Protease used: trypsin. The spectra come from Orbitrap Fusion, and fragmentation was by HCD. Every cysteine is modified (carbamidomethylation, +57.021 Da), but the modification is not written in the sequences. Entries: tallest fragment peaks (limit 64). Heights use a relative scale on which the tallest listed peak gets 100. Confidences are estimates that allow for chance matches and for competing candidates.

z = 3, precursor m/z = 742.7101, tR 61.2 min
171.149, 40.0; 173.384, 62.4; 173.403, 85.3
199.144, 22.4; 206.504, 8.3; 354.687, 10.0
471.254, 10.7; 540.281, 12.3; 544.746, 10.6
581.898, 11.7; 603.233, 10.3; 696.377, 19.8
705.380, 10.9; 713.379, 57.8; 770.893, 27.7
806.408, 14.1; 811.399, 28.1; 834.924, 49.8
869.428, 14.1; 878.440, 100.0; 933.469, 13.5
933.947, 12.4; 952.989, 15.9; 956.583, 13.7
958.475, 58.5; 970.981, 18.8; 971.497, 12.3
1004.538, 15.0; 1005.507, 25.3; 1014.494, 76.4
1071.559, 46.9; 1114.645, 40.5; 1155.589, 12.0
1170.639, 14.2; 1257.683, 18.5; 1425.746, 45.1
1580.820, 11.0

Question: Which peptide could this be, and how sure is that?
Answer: VVSGQSGADPASVIFDAIEHAR
Probability: 0.99

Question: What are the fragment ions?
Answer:
878.440 → y17^2
1014.494 → y20^2
958.475 → y8
713.379 → y13^2
834.924 → y16^2
1071.559 → y9
1425.746 → y13
171.149 → a2
811.399 → y7
770.893 → y14^2
199.144 → b2
696.377 → y6
970.981 → y19^2
1170.639 → y10
806.408 → y15^2
869.428 → y17-18^2
933.469 → y18-18^2
933.947 → y18-17^2
540.281 → b6-18
471.254 → b5

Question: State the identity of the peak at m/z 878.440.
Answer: Identity of m/z 878.440: y17^2 - the last 17 residues (SGADPASVIFDAIEHAR), charge 2+.

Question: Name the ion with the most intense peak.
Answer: The peak at m/z 878.440 is the ion y17^2, which here means the last 17 residues (SGADPASVIFDAIEHAR), charge 2+.

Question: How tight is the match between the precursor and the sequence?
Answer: Expected m/z 742.7098; deviation +0.4 ppm.

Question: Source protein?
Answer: Signal recognition particle receptor FtsY (ftsY, A0A0D8FW63), residues 252 to 273.